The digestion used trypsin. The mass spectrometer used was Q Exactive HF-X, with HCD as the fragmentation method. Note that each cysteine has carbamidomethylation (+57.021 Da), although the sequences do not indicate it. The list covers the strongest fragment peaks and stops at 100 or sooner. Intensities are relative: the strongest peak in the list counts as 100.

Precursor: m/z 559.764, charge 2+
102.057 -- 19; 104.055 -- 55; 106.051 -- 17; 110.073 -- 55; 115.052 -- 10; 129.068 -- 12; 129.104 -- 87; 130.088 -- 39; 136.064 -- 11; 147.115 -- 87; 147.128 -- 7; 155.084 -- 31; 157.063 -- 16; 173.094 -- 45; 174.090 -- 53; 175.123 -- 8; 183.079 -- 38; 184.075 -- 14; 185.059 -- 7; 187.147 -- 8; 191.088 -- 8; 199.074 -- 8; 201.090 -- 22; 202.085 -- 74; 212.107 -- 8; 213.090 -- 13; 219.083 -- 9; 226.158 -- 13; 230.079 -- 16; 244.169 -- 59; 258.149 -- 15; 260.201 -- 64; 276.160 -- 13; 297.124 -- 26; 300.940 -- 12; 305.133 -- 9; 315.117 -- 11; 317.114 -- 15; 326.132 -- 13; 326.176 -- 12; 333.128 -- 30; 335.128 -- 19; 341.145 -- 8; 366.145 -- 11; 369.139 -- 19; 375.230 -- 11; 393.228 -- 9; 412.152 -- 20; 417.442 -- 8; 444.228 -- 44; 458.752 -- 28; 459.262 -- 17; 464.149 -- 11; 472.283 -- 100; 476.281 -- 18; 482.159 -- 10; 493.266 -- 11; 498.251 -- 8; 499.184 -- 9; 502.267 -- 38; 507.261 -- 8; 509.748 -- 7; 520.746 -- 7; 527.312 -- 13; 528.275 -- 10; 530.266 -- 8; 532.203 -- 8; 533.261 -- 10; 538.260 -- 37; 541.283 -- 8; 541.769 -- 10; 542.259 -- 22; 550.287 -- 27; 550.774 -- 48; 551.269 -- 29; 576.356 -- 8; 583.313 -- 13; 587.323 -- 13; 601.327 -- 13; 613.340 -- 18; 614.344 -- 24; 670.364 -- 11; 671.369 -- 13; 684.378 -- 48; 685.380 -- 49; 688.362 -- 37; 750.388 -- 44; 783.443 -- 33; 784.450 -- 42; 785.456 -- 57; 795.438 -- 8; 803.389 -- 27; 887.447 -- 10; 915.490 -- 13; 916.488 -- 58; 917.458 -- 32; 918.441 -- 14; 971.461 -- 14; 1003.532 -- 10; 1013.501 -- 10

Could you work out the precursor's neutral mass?
Mass (neutral) 1117.513 Da, computed as (m/z − 1.00728) × 2.

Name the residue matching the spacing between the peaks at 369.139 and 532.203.
The gap comes to 163.064. The residue that fits is tyrosine (Y), residue mass 163.063.

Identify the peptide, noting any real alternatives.
  [Carbamyl]-GMHYQTNPK	probable, 85%

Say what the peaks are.
y1 = 147.115; y2 = 244.169; y4 = 459.262; y5 = 587.323; y6 = 750.388; y7 = 887.447; y7^2 = 444.228; y8^2 = 509.748; b3 = 369.139; b4 = 532.203; y1-18 = 129.104; y1-17 = 130.088; y2-18 = 226.158; a3 = 341.145; immonium M = 104.055; immonium H = 110.073
Looks chimeric with: EANDSEPDIK (2+), giving b2 = 201.090; y2 = 260.201; y3 = 375.230; y4 = 472.283; y5 = 601.327; y6 = 688.362; y7 = 803.389